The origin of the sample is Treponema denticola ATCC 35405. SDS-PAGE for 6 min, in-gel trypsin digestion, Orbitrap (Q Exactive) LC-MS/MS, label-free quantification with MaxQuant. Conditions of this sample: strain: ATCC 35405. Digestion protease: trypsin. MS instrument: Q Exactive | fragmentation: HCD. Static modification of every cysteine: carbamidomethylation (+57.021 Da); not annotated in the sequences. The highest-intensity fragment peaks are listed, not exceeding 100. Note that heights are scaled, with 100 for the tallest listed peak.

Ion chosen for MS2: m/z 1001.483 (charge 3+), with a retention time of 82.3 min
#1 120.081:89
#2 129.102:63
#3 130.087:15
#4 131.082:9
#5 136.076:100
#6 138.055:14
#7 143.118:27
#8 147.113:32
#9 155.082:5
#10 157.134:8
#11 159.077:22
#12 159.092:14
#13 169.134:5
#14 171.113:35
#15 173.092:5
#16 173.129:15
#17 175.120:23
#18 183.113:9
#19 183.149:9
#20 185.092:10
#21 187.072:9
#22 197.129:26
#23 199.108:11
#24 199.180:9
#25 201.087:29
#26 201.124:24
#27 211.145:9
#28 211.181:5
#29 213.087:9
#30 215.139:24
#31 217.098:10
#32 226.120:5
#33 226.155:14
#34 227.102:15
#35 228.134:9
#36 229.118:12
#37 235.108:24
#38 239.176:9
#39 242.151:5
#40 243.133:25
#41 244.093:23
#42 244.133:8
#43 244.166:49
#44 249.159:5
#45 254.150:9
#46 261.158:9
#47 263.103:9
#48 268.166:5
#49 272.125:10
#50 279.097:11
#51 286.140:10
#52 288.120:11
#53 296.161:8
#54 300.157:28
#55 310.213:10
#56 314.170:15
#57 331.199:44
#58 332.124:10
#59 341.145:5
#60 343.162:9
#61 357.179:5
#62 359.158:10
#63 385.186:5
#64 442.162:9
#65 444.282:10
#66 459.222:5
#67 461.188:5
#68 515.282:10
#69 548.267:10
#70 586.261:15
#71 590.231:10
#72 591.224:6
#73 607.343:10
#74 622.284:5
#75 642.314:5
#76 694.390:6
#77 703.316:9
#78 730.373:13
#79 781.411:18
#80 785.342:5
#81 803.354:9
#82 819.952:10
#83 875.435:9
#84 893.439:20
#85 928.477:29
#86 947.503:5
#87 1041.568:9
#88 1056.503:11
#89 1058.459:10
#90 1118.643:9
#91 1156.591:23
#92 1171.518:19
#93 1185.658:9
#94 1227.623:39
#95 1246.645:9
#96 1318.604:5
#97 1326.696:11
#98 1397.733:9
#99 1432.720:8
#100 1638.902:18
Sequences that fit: {"IGTKDGSAYYDFSAEAVADLFSSYLSPK": 0.99}
Elemental formula: C137H200N30O46
Matched intensity: 69%
Bonds covered: 20 of 27
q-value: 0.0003
From protein: V-type ATP synthase subunit E (atpE, Q73MX5)
Position in protein: 166-193
Taxon: Treponema denticola
Annotation:
| m/z | ion |
|---|---|
| 136.076 | imm. Y |
| 120.081 | imm. F |
| 129.102 | y1-H2O |
| 244.166 | y2 |
| 331.199 | y3 |
| 1227.623 | y11 |
| 171.113 | b2 |
| 147.113 | y1 |
| 928.477 | y8 |
| 201.087 | internal-AE |
| 300.157 | internal-EAV |
| 143.118 | a2 |
| 201.124 | internal-LS |
| 235.108 | internal-AY |
| 1156.591 | y10 |
| 159.077 | internal-GT |
| 893.439 | b9 |
| 1171.518 | b11 |
| 781.411 | y7 |
| 130.087 | y1-NH3 |
| 173.129 | internal-LS-CO |
| 586.261 | b11^2 |
| 314.170 | y3-NH3 |
| 226.155 | y2-H2O |
| 730.373 | b8 |
| 229.118 | internal-DL |
| 1326.696 | y12 |
| 1056.503 | b10 |
| 279.097 | internal-YD |
| 288.120 | internal-SAE |
| 359.158 | internal-SAEA |
| 272.125 | internal-AEA |
| 286.140 | internal-VAD |
| 607.343 | y5 |
| 185.092 | internal-SP |
| 515.282 | b5 |
| 444.282 | y4 |
| 254.150 | b3-H2O |
| 875.435 | b9-H2O |
| 261.158 | internal-LF |
| 442.162 | internal-YYD |
| 183.113 | internal-LS-H2O |
| 187.072 | internal-AD |
| 131.082 | internal-GT-CO |
| 803.354 | b15^2 |
| 263.103 | internal-DF |
| 1397.733 | y13 |
| 703.316 | b13^2 |
| 1041.568 | y9 |
| 173.092 | internal-AE-CO |
| 642.314 | b7-NH3 |
| 242.151 | internal-AVA |
| 1318.604 | b12 |
| 357.179 | b8-NH3^2 |